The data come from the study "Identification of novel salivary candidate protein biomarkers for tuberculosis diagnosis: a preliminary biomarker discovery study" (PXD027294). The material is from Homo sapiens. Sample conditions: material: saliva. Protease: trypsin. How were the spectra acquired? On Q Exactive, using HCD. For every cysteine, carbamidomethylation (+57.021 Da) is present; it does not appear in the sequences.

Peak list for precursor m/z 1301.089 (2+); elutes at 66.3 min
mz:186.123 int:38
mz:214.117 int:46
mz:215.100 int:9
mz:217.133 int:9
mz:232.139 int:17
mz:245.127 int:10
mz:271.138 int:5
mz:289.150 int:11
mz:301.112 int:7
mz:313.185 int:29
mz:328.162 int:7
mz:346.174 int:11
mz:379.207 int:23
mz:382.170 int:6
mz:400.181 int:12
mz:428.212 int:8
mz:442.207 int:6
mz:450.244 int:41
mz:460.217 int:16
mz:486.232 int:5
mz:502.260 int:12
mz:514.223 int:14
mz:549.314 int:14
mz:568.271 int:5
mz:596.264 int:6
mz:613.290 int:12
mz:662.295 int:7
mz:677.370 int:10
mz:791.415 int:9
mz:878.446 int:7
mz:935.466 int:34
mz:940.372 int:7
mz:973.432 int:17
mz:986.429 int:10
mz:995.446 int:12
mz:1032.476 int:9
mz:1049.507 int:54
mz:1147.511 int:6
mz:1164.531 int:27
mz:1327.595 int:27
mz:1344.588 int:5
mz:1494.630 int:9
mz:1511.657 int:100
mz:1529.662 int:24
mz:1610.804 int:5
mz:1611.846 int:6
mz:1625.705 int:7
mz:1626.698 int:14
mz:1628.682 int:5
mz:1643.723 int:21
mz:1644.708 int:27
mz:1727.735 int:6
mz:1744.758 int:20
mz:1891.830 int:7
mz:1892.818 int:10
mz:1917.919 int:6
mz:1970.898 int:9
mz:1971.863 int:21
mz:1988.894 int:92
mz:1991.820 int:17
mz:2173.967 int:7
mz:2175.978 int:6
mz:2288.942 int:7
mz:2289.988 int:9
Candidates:
#1 NVVDGQPFTNW[+15.9949]YDNGSNQVAFGR (90%)
Modified residues: oxidation on W11
Backbone bonds with an ion: 19 of 22
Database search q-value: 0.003
Observed mass: 2600.163 Da
Peak annotations: 186.12 -> a2, 214.12 -> b2, 215.10 -> int. VD, 217.13 -> int. PF-CO, 232.14 -> y2, 245.13 -> int. PF, 301.11 -> int. DGQ, 313.19 -> b3, 328.16 -> int. PFT-H2O, 346.17 -> int. PFT, 379.21 -> y3, 400.18 -> int. VDGQ, 428.21 -> b4, 450.24 -> y4, 460.22 -> int. PFTN, 549.31 -> y5, 596.26 -> b6-NH3, 613.29 -> b6, 662.30 -> int. PFTNW[+15.9949], 677.37 -> y6, 791.42 -> y7, 878.45 -> y8, 935.47 -> y9, 986.43 -> y17-NH3^2, 1032.48 -> y10-NH3, 1049.51 -> y10, 1147.51 -> y11-NH3, 1164.53 -> y11, 1327.60 -> y12, 1511.66 -> y13-H2O, 1529.66 -> y13, 1625.71 -> y14-H2O, 1626.70 -> y14-NH3, 1643.72 -> y14, 1727.74 -> y15-NH3, 1744.76 -> y15, 1891.83 -> y16, 1892.82 -> y16+i, 1971.86 -> y17-NH3, 1988.89 -> y17, 2173.97 -> y19